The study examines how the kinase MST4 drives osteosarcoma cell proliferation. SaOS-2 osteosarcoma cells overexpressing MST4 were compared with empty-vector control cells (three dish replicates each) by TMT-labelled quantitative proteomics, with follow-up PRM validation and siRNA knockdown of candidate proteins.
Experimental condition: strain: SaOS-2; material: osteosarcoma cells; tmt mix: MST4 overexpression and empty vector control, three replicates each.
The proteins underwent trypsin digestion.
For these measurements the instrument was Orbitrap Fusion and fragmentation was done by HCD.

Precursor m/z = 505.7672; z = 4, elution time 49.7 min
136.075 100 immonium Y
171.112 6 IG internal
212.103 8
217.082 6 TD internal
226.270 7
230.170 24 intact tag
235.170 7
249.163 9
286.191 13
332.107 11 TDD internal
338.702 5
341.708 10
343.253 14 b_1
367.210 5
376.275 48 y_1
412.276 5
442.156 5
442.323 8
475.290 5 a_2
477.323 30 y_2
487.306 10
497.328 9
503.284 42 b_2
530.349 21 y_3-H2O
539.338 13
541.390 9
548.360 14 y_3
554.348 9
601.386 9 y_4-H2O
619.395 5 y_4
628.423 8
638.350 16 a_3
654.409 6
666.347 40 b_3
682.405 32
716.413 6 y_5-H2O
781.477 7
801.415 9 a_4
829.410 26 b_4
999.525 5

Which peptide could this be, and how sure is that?
(tmt)-LC(cam)YYIGATDDAATK(tmt) [secure]

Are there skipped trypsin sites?
None were missed.

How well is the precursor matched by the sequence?
Theoretical m/z 505.7670; mass error +0.4 ppm.

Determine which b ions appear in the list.
b1, b2, b3 and b4.

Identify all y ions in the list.
y1, y2, y3 and y4.